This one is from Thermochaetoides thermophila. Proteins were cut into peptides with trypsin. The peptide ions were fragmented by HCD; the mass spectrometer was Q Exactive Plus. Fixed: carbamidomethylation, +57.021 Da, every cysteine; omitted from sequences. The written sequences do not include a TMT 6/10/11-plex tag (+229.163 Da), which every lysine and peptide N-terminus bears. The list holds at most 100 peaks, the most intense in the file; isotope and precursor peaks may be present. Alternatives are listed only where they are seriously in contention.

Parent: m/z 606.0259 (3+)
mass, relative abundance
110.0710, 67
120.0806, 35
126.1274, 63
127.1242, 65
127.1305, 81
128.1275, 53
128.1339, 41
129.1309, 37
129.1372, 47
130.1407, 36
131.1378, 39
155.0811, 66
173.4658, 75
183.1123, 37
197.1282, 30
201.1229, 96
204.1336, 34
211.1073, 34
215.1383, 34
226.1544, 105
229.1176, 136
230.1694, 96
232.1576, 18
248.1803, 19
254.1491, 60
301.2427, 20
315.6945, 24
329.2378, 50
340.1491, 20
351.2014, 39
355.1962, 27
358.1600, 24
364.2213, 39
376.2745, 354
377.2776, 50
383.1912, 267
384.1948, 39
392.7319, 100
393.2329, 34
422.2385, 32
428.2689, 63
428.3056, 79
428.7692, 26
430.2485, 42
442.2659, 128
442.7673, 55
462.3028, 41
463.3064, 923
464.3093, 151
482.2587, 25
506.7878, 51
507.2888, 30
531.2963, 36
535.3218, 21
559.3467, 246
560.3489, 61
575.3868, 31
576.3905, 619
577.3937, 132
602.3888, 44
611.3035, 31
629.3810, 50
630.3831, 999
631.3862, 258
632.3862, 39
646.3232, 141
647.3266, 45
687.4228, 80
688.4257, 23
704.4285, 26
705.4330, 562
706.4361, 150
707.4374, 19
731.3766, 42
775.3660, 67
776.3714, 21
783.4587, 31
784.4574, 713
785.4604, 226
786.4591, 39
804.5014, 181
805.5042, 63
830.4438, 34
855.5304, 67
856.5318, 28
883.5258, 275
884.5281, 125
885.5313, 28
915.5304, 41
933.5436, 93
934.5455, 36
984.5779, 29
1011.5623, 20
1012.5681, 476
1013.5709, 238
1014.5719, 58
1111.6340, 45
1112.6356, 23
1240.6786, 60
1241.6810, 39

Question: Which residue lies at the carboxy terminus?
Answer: K = lysine.

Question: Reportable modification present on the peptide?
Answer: Negative.

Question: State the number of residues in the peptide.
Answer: Length: 13 residues.

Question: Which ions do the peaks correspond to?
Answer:
126.1274 tag reporter
127.1242 tag reporter
127.1305 tag reporter
128.1275 tag reporter
128.1339 tag reporter
129.1309 tag reporter
129.1372 tag reporter
130.1407 tag reporter
131.1378 tag reporter
155.0811 internal-PG
183.1123 internal-IS-H2O
201.1229 internal-IS
211.1073 internal-VE-H2O
229.1176 internal-VE
230.1694 cleaved tag
232.1576 y2++
254.1491 internal-PGV
301.2427 a1+
329.2378 b1+
340.1491 internal-EVE-H2O
358.1600 internal-EVE
376.2745 y1+
377.2776 y1+ isotope
383.1912 internal-PGVE
384.1948 internal-PGVE isotope
428.3056 b2+
463.3064 y2+
464.3093 y2+ isotope
482.2587 internal-PGVEV
559.3467 b3+
560.3489 b3+ isotope
576.3905 y3+
577.3937 y3+ isotope
602.3888 a4+
611.3035 internal-PGVEVE
630.3831 b4+
631.3862 b4+ isotope
632.3862 b4+ 2nd isotope
687.4228 y4-H2O+
688.4257 y4-H2O+ isotope
705.4330 y4+
706.4361 y4+ isotope
707.4374 y4+ 2nd isotope
784.4574 b6+
785.4604 b6+ isotope
786.4591 b6+ 2nd isotope
804.5014 y5+
805.5042 y5+ isotope
855.5304 a7+
856.5318 a7+ isotope
883.5258 b7+
884.5281 b7+ isotope
885.5313 b7+ 2nd isotope
915.5304 y6-H2O+
933.5436 y6+
934.5455 y6+ isotope
984.5779 a8+
1012.5681 b8+
1013.5709 b8+ isotope
1014.5719 b8+ 2nd isotope
1111.6340 b9+
1112.6356 b9+ isotope
1240.6786 b10+
1241.6810 b10+ isotope

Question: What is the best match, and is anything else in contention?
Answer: {"VVMAPGVEVEISK": "very strong, 99%"}